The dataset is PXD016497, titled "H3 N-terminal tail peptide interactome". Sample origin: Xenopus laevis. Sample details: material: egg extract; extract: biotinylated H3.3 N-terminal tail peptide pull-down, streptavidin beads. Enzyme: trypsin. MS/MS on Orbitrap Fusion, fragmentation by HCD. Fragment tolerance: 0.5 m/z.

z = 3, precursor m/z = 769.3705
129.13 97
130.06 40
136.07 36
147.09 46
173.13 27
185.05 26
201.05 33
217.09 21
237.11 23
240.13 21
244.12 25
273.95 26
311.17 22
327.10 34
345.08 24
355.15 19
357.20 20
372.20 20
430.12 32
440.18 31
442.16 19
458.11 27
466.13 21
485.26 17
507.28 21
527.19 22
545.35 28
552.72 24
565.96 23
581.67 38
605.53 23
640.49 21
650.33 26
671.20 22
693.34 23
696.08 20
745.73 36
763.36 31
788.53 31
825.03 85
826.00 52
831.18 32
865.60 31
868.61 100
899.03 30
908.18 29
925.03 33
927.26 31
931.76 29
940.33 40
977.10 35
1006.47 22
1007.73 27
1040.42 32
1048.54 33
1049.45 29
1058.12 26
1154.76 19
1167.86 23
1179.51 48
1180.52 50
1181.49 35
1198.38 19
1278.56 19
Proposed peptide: LSEGALSPDGTVMATASHDGYVK (very strong)
Molecular formula: C98H156N26O36S
Precursor mass error: +0.0 ppm
Intensity explained: 35%
Bond coverage: 10 of 22
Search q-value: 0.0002
Protein's organism: Xenopus laevis
Precursor neutral mass: 2305.090 Da
Ion assignments:
129.13 97 y1-H2O
130.06 40 none
136.07 36 imm. Y
147.09 46 y1
173.13 27 a2
185.05 26 none
201.05 33 b2
217.09 21 none
237.11 23 none
240.13 21 none
244.12 25 none
273.95 26 none
311.17 22 none
327.10 34 none
345.08 24 none
355.15 19 none
357.20 20 none
372.20 20 none
430.12 32 none
440.18 31 b5-H2O
442.16 19 none
458.11 27 b5
466.13 21 y4
485.26 17 none
507.28 21 none
527.19 22 none
545.35 28 none
552.72 24 none
565.96 23 none
581.67 38 none
605.53 23 none
640.49 21 none
650.33 26 none
671.20 22 none
693.34 23 none
696.08 20 none
745.73 36 none
763.36 31 precursor-H2O³⁺
788.53 31 none
825.03 85 y16²⁺
826.00 52 none
831.18 32 none
865.60 31 none
868.61 100 y17²⁺
899.03 30 none
908.18 29 none
925.03 33 y18²⁺
927.26 31 b10
931.76 29 none
940.33 40 none
977.10 35 none
1006.47 22 none
1007.73 27 none
1040.42 32 none
1048.54 33 y10
1049.45 29 none
1058.12 26 none
1154.76 19 none
1167.86 23 none
1179.51 48 y11
1180.52 50 none
1181.49 35 none
1198.38 19 none
1278.56 19 y12